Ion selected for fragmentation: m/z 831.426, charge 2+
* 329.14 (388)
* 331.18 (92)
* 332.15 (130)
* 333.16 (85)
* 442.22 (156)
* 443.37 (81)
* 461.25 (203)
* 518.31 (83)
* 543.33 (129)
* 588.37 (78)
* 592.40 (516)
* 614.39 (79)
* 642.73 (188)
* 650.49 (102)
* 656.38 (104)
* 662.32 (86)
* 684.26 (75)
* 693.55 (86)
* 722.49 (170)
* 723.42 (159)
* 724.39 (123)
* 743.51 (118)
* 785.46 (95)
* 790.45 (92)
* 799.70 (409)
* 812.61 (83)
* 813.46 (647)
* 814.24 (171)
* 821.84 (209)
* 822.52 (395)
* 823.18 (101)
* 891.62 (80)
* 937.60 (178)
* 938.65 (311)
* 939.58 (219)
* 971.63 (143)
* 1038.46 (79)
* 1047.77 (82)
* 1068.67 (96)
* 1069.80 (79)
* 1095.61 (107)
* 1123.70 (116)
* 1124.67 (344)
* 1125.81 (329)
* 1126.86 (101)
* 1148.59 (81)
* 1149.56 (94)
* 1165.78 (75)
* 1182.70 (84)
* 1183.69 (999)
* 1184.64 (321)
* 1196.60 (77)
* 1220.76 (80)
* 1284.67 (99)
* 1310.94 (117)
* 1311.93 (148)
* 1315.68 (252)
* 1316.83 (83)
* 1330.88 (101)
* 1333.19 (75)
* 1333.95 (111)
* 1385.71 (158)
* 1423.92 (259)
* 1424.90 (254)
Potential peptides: {"IYTTPN[Deamidated]GEELTLPGR": "98%"}
Modifications: deamidation on N6
Calculated mass: 1660.8308 Da
Bond coverage: 9 of 14
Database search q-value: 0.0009
Species: Thermaerobacillus caldiproteolyticus
Peak labels:
| m/z | ion |
|---|---|
| 329.14 | y3 +PGR |
| 442.22 | y4 +L |
| 543.33 | y5 +T |
| 656.38 | y6 +L |
| 785.46 | y7 +E |
| 971.63 | y9 +GE |
| 1183.69 | y11 +PN[Deamidated] |
| 592.40 | y11++ |
| 1284.67 | y12 +T |
| 1385.71 | y13 +T |
| 693.55 | y13++ |
| 1220.76 | b11 |
| 1165.78 | y11-H2O |
| 684.26 | y13-H2O++ |
| 461.25 | b4-H2O |
| 1315.68 | b12-H2O |
| 822.52 | p-H2O++ |
| 1184.64 | y11 isotope |
| 1316.83 | b12-H2O isotope |

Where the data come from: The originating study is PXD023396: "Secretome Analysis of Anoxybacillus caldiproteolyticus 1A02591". Species sampled: Thermaerobacillus caldiproteolyticus. Conditions of this sample: strain: 1A02591; material: culture supernatant (secretome); medium: casein medium (0.3% casein, 0.2% yeast extract, artificial seawater, pH 7.5); time: 12 h growth at 55°C; extract: TCA/acetone precipitated proteins, trypsin digest; genome: JAEILW000000000. Proteins were proteolysed with trypsin. Acquisition: CID on LTQ Orbitrap Elite. Expect fragment mass errors of up to 0.5 m/z.